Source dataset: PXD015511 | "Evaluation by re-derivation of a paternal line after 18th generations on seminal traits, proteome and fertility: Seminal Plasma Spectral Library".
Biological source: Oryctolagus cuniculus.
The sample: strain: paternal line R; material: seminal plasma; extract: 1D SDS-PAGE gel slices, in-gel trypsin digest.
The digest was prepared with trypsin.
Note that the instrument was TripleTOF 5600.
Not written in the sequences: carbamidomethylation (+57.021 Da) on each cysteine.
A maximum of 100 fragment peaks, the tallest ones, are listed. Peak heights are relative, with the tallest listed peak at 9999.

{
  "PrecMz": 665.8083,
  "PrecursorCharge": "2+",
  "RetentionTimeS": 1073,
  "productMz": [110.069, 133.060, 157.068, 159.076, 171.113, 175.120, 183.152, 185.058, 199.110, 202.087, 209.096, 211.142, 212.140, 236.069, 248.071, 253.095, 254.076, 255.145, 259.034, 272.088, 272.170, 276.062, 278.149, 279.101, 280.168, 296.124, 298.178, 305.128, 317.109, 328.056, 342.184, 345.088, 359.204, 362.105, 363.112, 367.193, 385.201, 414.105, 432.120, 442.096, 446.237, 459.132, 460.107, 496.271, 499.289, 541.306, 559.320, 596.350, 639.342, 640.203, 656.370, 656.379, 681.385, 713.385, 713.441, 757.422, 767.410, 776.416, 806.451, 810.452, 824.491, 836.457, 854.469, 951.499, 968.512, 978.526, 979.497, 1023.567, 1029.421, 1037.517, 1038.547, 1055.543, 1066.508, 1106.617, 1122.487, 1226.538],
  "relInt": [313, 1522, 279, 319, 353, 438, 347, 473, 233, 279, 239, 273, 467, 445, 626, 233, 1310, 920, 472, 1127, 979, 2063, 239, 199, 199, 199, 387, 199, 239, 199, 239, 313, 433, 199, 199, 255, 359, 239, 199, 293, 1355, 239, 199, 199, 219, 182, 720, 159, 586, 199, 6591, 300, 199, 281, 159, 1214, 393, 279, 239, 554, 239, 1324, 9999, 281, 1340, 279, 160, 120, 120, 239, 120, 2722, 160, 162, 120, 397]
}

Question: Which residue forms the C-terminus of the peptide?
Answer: R, arginine.

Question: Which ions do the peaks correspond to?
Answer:
  175.12 y1
  211.14 internal PL
  248.07 a2
  255.15 y2-17
  272.17 y2
  276.06 b2
  345.09 b3-18
  359.20 y3
  446.24 y4
  459.13 b4-18
  460.11 b4-17
  496.27 internal PTPLS
  541.31 y5-18
  559.32 y5
  639.34 y6-17
  656.37 y6
  757.42 y7
  836.46 y8-18
  854.47 y8
  951.50 y9-17
  968.51 y9
  1055.54 y10

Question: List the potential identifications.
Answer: DCSNPTPLSSPR
Probability: 0.99
Could also be: n/a

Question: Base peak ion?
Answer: The annotation at m/z 854.469 is y8, which stands for the last 8 residues (PTPLSSPR), charge 1+.

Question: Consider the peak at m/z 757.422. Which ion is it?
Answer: The ion y7 gives the peak at m/z 757.422; it corresponds to the last 7 residues (TPLSSPR), charge 1+.

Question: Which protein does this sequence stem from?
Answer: Beta-galactosidase (GLB1, G1SPR5), residues 549 to 560.